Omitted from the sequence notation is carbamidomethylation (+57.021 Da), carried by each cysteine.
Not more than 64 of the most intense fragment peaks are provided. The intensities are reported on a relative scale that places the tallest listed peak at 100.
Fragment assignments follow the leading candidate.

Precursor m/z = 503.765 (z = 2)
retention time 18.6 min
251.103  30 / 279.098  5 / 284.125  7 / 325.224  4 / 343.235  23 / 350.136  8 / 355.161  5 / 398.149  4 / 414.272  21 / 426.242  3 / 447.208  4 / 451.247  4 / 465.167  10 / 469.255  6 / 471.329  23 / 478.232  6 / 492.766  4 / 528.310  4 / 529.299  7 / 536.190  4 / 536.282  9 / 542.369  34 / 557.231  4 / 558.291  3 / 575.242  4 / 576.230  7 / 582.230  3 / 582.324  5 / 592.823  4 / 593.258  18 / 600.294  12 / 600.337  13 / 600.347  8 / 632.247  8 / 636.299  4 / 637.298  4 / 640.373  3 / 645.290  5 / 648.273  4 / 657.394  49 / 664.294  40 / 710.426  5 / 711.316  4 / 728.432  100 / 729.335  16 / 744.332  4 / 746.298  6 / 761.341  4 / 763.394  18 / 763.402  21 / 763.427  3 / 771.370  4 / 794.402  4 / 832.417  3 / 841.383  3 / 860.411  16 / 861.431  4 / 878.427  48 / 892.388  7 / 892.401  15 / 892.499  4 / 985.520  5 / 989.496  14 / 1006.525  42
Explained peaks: 343.235 (y(3) +PVK), 414.272 (y(4) +A), 529.299 (y(5) +D), 600.337 (y(6) +A), 763.402 (y(7) +Y), 878.427 (y(8) +D), 478.232 (b(4)), 593.258 (b(5) +D), 664.294 (b(6) +A), 761.341 (b(7) +P), 860.411 (b(8) +V), 325.224 (y(3)-H2O), 582.324 (y(6)-H2O), 575.242 (b(5)-H2O), 576.230 (b(5)-NH3), 636.299 (a(6)), 832.417 (a(8)), 1006.525 (precursor), 284.125 (DAP internal), 350.136 (DYA internal), 355.161 (ADAP internal)
Match: KDYADAPVK, 99%
Mods: none
Formula: C45H71N11O15
Theoretical neutral mass: 1005.5131 Da
Share of listed intensity explained: 40%

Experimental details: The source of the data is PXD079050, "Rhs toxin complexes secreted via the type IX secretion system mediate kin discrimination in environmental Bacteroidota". organism=Chryseobacterium nematophagum. Conditions of this sample: material: culture supernatant (secreted proteins); time: overnight culture; extract: TCA precipitation. enzyme=trypsin. Tandem mass spectra were obtained on timsTOF HT.